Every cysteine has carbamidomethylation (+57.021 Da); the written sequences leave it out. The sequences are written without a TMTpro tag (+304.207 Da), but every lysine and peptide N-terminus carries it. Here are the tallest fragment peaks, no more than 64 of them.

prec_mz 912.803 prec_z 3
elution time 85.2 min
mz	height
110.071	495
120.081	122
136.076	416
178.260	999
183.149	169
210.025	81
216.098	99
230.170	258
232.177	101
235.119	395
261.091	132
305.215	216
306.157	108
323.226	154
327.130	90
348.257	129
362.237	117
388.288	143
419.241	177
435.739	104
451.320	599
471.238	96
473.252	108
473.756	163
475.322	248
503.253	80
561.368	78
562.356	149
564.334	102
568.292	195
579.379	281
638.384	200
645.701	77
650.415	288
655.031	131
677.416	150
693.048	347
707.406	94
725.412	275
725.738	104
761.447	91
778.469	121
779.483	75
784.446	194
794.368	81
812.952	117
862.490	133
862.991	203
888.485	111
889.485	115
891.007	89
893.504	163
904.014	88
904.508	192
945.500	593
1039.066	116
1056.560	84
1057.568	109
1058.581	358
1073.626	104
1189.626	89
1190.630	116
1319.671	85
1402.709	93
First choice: GIYSFGLM(ox)ETNFYDQAQK (0.99)
Elemental formula: C112[13C]14H188N24[15N]4O37S; Intensity explained: 33%; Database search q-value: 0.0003
Labelled peaks: 120.081 -> F immonium; 136.076 -> Y immonium; 305.215 -> intact tag; 362.237 -> b1; 451.320 -> y1; 475.322 -> b2; 561.368 -> y2-H2O; 562.356 -> y2-NH3; 579.379 -> y2; 638.384 -> b3; 650.415 -> y3; 707.406 -> b4-H2O; 725.412 -> b4; 761.447 -> y4-NH3; 778.469 -> y4; 893.504 -> y5; 1056.560 -> y6; 1057.568 -> y6 13C; 1189.626 -> b8; 1190.630 -> b8 13C

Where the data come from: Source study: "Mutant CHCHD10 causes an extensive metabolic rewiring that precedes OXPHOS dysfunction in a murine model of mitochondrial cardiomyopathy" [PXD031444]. The biological material was derived from Mus musculus. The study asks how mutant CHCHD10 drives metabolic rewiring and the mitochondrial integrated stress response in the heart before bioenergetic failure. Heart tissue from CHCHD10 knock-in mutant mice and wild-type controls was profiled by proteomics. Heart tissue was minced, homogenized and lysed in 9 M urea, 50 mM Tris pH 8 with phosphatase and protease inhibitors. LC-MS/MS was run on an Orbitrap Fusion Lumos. The sample: material: heart. Cleaved with trypsin. Mass spectrometer: Orbitrap Fusion Lumos. Fragmentation method: HCD.